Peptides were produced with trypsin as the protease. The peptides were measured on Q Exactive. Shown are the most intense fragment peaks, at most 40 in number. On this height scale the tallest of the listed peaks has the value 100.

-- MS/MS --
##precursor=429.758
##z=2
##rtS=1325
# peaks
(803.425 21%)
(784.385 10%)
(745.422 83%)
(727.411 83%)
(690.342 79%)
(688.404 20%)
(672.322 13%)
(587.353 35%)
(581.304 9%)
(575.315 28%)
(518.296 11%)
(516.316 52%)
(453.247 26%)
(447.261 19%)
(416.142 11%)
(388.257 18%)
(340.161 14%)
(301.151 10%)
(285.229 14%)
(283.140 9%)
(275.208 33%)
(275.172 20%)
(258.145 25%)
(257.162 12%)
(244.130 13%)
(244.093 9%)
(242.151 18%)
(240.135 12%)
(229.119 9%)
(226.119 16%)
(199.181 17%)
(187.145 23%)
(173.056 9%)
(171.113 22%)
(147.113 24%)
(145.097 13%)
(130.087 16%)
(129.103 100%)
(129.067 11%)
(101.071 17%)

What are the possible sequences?
IGTAGALQK
Estimated confidence: confident

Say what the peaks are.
{"101.07": "imm Q", "129.07": "internal-AG", "129.10": "y1-H2O", "130.09": "y1-NH3", "147.11": "y1", "171.11": "b2", "242.15": "internal-LQ", "257.16": "y2-H2O", "258.15": "y2-NH3", "275.17": "y2", "301.15": "internal-TAGA", "388.26": "y3", "453.25": "b6-H2O", "516.32": "y5", "587.35": "y6", "688.40": "y7", "727.41": "y8-H2O", "745.42": "y8"}
Apparently also in the isolation window: IDKENTTIIDGAGDKK (4+, m/z 430.23): b2 229.12, y2 275.21, y4 447.26, y5 518.30, y6 575.32, y7 690.34, y8 803.43